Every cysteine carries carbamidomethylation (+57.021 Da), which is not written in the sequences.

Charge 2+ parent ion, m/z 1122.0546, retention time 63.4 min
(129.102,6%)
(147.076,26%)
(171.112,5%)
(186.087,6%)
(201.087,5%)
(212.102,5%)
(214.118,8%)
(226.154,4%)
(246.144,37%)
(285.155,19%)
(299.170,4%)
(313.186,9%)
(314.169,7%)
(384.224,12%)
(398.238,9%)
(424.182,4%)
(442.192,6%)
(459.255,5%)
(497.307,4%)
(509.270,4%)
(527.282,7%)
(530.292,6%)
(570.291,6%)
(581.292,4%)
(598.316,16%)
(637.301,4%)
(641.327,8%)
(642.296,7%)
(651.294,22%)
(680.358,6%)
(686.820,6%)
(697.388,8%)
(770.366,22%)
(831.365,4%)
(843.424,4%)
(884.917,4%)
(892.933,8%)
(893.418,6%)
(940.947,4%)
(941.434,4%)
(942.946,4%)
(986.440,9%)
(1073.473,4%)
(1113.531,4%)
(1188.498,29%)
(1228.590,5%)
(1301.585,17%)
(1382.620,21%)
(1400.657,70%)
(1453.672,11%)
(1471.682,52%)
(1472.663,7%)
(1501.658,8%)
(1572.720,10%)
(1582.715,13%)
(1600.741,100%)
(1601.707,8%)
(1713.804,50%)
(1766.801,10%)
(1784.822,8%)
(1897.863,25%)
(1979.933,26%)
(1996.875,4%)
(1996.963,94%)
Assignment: NPTEKAESESDLVAEIANVVQ [0.99]
Mods: none
Theoretical neutral mass: 2242.0965 Da
Backbone bonds with an ion: 16 of 20
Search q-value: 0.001
Organism: Homo sapiens
Annotated peaks:
147.08  y1
171.11  int VA
186.09  int AN
201.09  int AE
212.10  b2
214.12  int NV
246.14  y2
285.16  a3
299.17  int IAN
313.19  int NVV
314.17  int AEI
384.22  int ANVV
398.24  int IANV
424.18  b4-H2O
442.19  b4
459.26  y4
527.28  int PTEKA
530.29  y5
570.29  b5
641.33  b6
642.30  b12-H2O++
651.29  b12++
770.37  b7
892.93  b17++
940.95  b18-H2O++
941.43  b18-NH3++
986.44  b9
1073.47  b10
1113.53  p-NH3++
1188.50  b11
1301.59  b12
1400.66  b13
1453.67  b14-H2O
1471.68  b14
1582.72  b15-H2O
1600.74  b15
1713.80  b16
1979.93  b19-H2O

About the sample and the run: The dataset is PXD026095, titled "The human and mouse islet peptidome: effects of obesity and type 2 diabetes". Species in the dataset: Homo sapiens and Mus musculus. The peptides were analyzed without enzymatic digestion. These spectra were measured on Q Exactive.